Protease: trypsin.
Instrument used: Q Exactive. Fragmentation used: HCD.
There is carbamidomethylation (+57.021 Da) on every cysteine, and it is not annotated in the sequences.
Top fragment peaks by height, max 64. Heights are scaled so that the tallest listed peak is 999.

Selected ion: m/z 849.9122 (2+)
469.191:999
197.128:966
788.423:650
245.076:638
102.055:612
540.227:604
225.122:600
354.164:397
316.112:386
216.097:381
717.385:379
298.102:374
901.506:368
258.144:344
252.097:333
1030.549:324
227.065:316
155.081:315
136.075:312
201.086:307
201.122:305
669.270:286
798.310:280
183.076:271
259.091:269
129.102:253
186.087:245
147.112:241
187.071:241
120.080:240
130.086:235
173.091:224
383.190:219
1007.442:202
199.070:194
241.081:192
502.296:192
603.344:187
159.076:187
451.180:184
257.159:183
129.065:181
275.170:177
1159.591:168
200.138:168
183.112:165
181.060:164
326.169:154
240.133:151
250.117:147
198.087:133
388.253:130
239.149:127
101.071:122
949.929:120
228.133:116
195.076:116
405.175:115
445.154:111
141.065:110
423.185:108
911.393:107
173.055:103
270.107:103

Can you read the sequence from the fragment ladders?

The neutral mass calculated from the precursor m/z 849.9122 and charge 2+ is 1697.810 Da.

y ions, from the C-terminus, starting at water plus a proton (19.018):
y1 147.112: +128.094 = K
y2 275.170: +128.058 = Q
y3 388.253: +113.083 = L/I
y4 502.296: +114.043 = N
y5 603.344: +101.048 = T
y6 717.385: +114.041 = N
y7 788.423: +71.038 = A
y8 901.506: +113.083 = L/I
y9 1030.549: +129.043 = E
y10 1159.591: +129.042 = E
Subtract the last y ion from the whole peptide (MH+): 539.23 = a gap of unknown composition

The b ladder begins at 1.007 (a proton) and is read from the N-terminus:
b(n) 225.122: +224.115 = a gap of unknown composition
b(n) 354.164: +129.042 = E
b(n) 469.191: +115.027 = D
b(n) 540.227: +71.036 = A
b(n) 669.270: +129.043 = E
b(n) 798.310: +129.040 = E
b(n) 911.393: +113.083 = L/I

Sequence with mass gaps: [gap 224.115]EDAEELANTNLQK. Read L as L or I.

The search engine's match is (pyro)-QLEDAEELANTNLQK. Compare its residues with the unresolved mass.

- (pyro)-QL: calculated 224.116, observed 224.115
Peptide mass: 1697.811 Da (calculated).

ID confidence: secure, 99%
Assigned peaks: 469.191 -> b4, 197.128 -> a2, 788.423 -> y7, 245.076 -> int. ED, 102.055 -> Imm-E, 540.227 -> b5, 225.122 -> b2, 354.164 -> b3, 316.112 -> int. EDA, 216.097 -> int. NT, 717.385 -> y6, 298.102 -> int. EDA-H2O, 901.506 -> y8, 258.144 -> y2-NH3, 1030.549 -> y9, 227.065 -> int. ED-H2O, 201.086 -> int. AE, 669.270 -> b6, 798.310 -> b7, 183.076 -> int. AE-H2O, 259.091 -> int. EE, 129.102 -> y1-H2O, 186.087 -> int. AN, 147.112 -> y1, 187.071 -> int. DA, 130.086 -> y1-NH3, 173.091 -> int. AE-CO, 241.081 -> int. EE-H2O, 502.296 -> y4, 603.344 -> y5, 159.076 -> int. DA-CO, 451.180 -> b4-H2O, 257.159 -> y2-H2O, 275.170 -> y2, 1159.591 -> y10, 200.138 -> int. NL-CO, 326.169 -> a3, 198.087 -> int. NT-H2O, 388.253 -> y3, 101.071 -> Imm-Q, 228.133 -> int. NL, 445.154 -> int. EDAE, 911.393 -> b8